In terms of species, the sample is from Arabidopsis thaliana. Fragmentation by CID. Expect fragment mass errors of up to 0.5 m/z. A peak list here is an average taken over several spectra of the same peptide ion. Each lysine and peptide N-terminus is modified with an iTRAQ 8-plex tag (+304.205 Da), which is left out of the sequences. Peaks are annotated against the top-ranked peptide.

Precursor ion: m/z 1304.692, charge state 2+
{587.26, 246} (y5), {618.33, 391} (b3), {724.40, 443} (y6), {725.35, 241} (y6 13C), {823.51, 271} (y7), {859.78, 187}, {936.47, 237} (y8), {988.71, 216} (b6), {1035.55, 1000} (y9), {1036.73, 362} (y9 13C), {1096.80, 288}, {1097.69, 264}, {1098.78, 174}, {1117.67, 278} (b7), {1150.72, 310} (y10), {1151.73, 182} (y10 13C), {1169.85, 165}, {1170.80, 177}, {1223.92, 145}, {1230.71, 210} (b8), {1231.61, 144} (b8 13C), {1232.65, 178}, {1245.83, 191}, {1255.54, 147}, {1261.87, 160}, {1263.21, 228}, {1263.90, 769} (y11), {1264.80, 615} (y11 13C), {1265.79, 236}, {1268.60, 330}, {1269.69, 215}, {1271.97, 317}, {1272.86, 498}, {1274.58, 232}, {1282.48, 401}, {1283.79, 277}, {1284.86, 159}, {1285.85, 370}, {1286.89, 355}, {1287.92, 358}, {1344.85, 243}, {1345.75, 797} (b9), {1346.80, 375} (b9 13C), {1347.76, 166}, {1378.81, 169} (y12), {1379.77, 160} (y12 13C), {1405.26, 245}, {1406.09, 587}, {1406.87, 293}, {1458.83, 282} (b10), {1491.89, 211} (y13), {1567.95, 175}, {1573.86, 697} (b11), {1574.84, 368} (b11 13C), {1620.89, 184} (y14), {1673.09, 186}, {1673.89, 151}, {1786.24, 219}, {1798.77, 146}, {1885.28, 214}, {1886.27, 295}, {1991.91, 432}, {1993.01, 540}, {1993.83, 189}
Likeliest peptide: VVDLQEELDIDVLVHGEPER (very high)
Modifications: only the fixed ones; Molecular formula: C107[13C]7H186N29[15N]O39; Calculated mass: 2607.3699 Da; Organism: Arabidopsis thaliana; Order not shown by the fragments: V1-D3, L4-E6, G16-R20